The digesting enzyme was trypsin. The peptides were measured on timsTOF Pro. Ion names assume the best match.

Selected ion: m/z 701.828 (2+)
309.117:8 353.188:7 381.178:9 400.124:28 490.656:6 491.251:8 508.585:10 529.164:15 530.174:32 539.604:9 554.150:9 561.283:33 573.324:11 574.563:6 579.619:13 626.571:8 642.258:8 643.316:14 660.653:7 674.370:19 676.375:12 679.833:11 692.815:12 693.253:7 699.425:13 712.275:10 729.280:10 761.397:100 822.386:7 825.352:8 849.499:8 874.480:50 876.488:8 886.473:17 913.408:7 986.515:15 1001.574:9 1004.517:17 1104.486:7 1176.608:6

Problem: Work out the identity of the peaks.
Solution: y5 561.28 | y6 +I 674.37 | y7 +S 761.40 | y8 +L 874.48 | b3 +[-17.0265]-QC[+57.0215]Q 400.12 | b4 +E 529.16 | b5 +L 642.26 | b6 +S 729.28 | b8 +IA 913.41 | precursor-H2O++ 692.82

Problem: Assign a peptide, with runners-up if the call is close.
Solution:
- [-17.0265]-QC[+57.0215]QELSIADVEK	very high, 99%

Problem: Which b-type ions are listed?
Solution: b3, b4, b5, b6 and b8.

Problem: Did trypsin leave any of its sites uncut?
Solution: It has none.

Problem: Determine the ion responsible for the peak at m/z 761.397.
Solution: Ion y7 is the peak at m/z 761.397: the last 7 residues (SIADVEK), charge 1+.